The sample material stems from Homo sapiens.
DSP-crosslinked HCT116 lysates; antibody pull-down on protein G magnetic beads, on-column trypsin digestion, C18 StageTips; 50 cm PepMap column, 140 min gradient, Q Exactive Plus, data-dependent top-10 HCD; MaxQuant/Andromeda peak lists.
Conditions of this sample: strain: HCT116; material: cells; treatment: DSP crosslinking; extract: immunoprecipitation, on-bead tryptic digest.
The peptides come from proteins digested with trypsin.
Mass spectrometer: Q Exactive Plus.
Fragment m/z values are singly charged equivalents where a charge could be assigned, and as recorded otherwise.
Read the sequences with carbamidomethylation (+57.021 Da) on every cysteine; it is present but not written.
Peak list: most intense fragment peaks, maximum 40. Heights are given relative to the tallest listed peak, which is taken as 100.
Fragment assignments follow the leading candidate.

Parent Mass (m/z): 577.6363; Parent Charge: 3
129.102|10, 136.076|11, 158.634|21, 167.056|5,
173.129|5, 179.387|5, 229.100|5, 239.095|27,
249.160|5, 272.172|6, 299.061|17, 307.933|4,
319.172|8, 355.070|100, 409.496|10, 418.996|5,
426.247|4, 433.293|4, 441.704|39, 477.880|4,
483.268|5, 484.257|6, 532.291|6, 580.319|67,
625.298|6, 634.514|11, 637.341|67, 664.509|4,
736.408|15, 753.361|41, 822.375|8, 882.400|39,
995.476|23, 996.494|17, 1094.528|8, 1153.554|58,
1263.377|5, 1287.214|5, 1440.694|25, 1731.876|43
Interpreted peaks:
y4+	426.247
y5+ +G	483.268
y6+ +P	580.319
y7+ +G	637.341
y7++	319.172
y8+ +V	736.408
b6+	625.298
b7+ +Q	753.361
b8+ +E	882.400
b8++	441.704
b9+ +L	995.476
ID: RGAPQDQELVGPGPPGR - 99%
Modified residues: none
Monoisotopic mass: 1729.8860 Da
Precursor error: +0.6 ppm
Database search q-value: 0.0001
Protein: Motile sperm domain-containing protein 3 (MOSPD3, O75425)
Protein's organism: Homo sapiens
Precursor neutral mass: 1729.887 Da